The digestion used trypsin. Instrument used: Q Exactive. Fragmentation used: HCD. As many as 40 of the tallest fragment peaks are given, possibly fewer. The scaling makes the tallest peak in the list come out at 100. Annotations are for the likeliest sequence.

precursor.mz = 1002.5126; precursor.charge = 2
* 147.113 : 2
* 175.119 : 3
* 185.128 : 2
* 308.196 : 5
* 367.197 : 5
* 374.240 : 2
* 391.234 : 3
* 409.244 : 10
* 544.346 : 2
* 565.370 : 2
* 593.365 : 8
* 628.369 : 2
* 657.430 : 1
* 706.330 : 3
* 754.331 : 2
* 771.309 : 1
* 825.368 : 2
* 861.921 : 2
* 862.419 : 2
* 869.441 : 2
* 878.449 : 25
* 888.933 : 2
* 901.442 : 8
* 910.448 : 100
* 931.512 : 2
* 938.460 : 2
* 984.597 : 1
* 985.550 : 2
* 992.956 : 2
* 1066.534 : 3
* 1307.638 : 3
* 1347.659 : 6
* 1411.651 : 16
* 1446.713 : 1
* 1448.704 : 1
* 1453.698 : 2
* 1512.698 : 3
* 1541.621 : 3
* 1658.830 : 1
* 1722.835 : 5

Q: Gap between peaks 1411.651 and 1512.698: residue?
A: Measured gap 101.047 versus residue mass 101.048: a match to threonine (T).

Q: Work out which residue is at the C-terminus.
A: Lysine [K].

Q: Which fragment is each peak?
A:
y1: 147.11
b2: 185.13
internal LPP: 308.20
y3: 367.20
internal PPLT: 409.24
a6: 565.37
b6: 593.37
y15++: 706.33
y8: 754.33
y9: 825.37
y18++: 861.92
y18++ 13C: 862.42
y19-CH4SO++: 878.45
y19-H2O++: 901.44
y19++: 910.45
y10: 938.46
y15-CH4SO: 1347.66
y15: 1411.65
y16-CH4SO: 1448.70
y16: 1512.70
y18-CH4SO: 1658.83
y18: 1722.84

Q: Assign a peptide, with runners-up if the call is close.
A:
- ALPPLTPM(+15.99)TGALASGGAN(+0.98)GYK, probability 0.90

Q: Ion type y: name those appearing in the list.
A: y1, y3, y8, y9, y10, y15, y16, y18 and y19.